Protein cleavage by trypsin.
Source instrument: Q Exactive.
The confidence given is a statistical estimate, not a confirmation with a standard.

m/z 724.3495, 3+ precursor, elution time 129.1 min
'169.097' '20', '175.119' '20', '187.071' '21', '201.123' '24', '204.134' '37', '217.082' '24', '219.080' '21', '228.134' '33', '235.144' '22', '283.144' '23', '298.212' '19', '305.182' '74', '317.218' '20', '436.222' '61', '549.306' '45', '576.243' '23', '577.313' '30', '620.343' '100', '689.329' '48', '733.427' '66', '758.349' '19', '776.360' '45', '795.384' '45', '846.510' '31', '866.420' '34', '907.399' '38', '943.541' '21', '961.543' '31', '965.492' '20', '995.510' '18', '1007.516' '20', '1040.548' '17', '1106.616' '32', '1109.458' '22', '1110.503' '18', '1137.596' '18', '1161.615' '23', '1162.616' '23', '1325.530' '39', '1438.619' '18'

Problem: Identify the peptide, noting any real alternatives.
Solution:
1) KADC(+57.02)TISMSDTDLLALMTGK, probability 99%

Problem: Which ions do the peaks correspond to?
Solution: 204.134 y2 | 305.182 y3 | 436.222 y4 | 549.306 y5 | 620.343 y6 | 733.427 y7 | 846.510 y8 | 961.543 y9 | 576.243 b5 | 689.329 b6 | 776.360 b7 | 907.399 b8 | 1109.458 b10 | 1325.530 b12 | 1438.619 b13 | 758.349 b7-H2O | 187.071 int(AD) | 201.123 int(IS) | 217.082 int(DT) | 219.080 int(SM) | 298.212 int(LLA)

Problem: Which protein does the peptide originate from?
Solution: Sterol carrier protein 2b (scp2b, A0A8C4E3E0), residues 129 to 148.

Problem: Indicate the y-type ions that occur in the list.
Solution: y2, y3, y4, y5, y6, y7, y8 and y9.